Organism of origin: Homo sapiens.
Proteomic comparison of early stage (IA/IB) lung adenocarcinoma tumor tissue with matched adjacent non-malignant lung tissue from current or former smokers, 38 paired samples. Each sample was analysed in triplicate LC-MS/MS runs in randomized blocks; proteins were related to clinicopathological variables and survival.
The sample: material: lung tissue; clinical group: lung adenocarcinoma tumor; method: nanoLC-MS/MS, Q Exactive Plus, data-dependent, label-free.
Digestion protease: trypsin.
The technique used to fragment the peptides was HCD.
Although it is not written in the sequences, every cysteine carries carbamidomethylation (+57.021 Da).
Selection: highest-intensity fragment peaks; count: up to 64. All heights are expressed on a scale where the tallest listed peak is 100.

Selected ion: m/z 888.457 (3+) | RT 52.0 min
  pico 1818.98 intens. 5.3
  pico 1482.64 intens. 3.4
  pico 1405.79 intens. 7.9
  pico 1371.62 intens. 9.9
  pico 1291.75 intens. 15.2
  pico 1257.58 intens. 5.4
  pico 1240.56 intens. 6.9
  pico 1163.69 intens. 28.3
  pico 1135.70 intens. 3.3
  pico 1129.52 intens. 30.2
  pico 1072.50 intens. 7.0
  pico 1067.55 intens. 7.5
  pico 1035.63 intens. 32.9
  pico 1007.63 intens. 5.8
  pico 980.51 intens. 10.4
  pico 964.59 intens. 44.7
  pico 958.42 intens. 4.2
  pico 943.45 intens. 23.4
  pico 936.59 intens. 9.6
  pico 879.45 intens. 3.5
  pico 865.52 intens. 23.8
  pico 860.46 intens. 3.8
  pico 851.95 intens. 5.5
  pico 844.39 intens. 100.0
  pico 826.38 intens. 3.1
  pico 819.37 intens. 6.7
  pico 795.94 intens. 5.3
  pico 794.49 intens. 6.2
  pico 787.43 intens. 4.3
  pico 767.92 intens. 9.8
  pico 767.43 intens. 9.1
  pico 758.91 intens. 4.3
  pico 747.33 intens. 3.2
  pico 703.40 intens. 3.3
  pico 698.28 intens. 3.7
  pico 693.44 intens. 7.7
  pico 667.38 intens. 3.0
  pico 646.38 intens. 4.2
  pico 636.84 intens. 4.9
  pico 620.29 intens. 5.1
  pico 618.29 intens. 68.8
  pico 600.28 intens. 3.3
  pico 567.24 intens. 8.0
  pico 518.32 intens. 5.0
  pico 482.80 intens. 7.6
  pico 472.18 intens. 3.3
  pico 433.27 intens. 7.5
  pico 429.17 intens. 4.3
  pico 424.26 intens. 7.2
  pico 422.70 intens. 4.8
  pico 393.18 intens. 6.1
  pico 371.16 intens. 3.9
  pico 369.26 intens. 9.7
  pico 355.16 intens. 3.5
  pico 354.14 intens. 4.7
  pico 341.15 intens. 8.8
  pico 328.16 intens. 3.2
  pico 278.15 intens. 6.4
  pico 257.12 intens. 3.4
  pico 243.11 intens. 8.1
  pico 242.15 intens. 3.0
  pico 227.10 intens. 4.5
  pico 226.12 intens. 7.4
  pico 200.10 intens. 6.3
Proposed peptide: VLRPQVTAVAQQNQGEVPEPQDMK selected as M+1 (high)
PTMs: none | Molecular formula: C113H188N34O38S | Monoisotopic mass: 2661.3544 Da | Cleavages seen: 17 of 23 | Precursor neutral mass: 2662.349 Da (M+1 peak) | Order not fixed by the main ion series: V1-R3, P4-V6, P20-Q21, M23-K24
Fragment ions: int. AQ = 200.10, int. PQ = 226.12, int. PE = 227.10, int. AVA = 242.15, int. QN = 243.11, int. QQ = 257.12, y2+ = 278.15, int. AQQ = 328.16, int. PQD = 341.15, int. EPQ = 355.16, b3+ = 369.26, int. QQN = 371.16, y3+ = 393.18, y7++ = 422.70, b8-H2O++ = 424.26, int. NQGE = 429.17, b8++ = 433.27, b9++ = 482.80, b10++ = 518.32, int. PEPQD = 567.24, y5-H2O+ = 600.28, y5+ = 618.29, y11-H2O++ = 620.29, b12++ = 646.38, b6+ = 693.44, int. PEPQDM = 698.28, b13++ = 703.40, y6+ = 747.33, b14-NH3++ = 758.91, b14++ = 767.43, b15-NH3++ = 787.43, b7+ = 794.49, b15++ = 795.94, y7-H2O+ = 826.38, y7+ = 844.39, b16-NH3++ = 851.95, b16++ = 860.46, b8+ = 865.52, a9+ = 936.59, y8+ = 943.45, b9+ = 964.59, a10+ = 1007.63, b10+ = 1035.63, y9+ = 1072.50, y10+ = 1129.52, a11+ = 1135.70, b11+ = 1163.69, y11-NH3+ = 1240.56, y11+ = 1257.58, b12+ = 1291.75, y12+ = 1371.62, b13+ = 1405.79, y13-NH3+ = 1482.64, b17+ = 1818.98